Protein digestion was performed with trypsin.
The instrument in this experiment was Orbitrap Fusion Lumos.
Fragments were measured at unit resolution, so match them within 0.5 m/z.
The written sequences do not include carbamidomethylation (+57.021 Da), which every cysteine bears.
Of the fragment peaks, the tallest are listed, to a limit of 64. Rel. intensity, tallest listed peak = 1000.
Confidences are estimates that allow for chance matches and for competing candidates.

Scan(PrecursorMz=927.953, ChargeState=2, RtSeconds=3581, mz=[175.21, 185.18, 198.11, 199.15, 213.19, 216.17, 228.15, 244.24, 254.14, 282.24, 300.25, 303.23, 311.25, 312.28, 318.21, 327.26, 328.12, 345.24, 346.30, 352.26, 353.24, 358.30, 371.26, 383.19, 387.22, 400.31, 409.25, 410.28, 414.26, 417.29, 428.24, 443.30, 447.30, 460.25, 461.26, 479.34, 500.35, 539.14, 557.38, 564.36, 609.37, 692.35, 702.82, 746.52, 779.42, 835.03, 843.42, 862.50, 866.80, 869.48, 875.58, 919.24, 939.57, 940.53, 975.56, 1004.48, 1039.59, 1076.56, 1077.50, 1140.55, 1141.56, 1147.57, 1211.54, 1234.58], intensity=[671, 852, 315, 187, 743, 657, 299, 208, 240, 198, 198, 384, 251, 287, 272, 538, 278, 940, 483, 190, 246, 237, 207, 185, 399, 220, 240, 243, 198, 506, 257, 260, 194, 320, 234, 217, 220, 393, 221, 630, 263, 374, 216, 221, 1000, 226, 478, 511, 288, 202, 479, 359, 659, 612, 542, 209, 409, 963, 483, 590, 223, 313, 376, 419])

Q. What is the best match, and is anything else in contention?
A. VLNTESATLM[Oxidation]SQFNQR (near certain, 99%)

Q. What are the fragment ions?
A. 175.21 = y1, 303.23 = y2, 417.29 = y3, 564.36 = y4, 692.35 = y5, 779.42 = y6, 1039.59 = y8, 1140.55 = y9, 1211.54 = y10, 213.19 = b2, 327.26 = b3, 428.24 = b4, 557.38 = b5, 1076.56 = b10, 869.48 = y15-H2O++, 410.28 = b4-H2O, 185.18 = a2, 400.31 = a4, 919.24 = p-H2O++, 1077.50 = b10 iso1, 1141.56 = y9 iso1

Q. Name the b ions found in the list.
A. b2, b3, b4, b5 and b10.

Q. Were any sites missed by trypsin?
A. Count: 0.

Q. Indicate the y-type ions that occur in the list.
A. y1, y2, y3, y4, y5, y6, y8, y9 and y10.